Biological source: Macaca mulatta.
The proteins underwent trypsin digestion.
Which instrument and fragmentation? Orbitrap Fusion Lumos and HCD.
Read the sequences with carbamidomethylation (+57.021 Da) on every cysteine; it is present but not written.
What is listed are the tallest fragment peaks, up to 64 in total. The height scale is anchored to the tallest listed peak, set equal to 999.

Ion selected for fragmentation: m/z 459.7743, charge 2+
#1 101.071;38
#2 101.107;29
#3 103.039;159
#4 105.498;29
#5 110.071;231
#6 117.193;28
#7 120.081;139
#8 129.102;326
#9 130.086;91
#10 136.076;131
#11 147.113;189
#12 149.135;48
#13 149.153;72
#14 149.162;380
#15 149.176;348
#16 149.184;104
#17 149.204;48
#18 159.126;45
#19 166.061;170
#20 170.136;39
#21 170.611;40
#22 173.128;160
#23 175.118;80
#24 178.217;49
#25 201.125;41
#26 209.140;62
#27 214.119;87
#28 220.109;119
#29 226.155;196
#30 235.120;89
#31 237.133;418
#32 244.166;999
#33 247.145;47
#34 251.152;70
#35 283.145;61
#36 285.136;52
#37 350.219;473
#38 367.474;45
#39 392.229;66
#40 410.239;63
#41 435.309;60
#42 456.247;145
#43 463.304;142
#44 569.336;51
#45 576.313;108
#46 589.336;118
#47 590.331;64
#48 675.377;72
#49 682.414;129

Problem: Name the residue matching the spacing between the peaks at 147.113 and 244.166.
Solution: Between the peaks lies a gap of 97.053, matching proline (P), for which the residue mass is 97.053.

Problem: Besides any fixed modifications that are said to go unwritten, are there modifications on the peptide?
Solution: None.

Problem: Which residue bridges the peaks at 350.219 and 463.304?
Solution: The observed gap, 113.085, agrees with the residue mass of leucine or isoleucine (L/I), 113.084.

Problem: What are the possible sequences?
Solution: VHLLPDPK
Assignment confidence: 0.99

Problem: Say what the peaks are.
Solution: imm(K) = 101.11, imm(H) = 110.07, y1-H2O = 129.10, y1-NH3 = 130.09, y1 = 147.11, a2 = 209.14, y2-H2O = 226.16, b2 = 237.13, y2 = 244.17, int. HL = 251.15, b3 = 350.22, y7^2 = 410.24, a4 = 435.31, y4 = 456.25, b4 = 463.30, y5 = 569.34, b6 = 675.38, y6 = 682.41

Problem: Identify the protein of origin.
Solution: Complement factor H (CFH, H9H3P6), residues 576 to 583 (other genes whose proteins hold it: 1).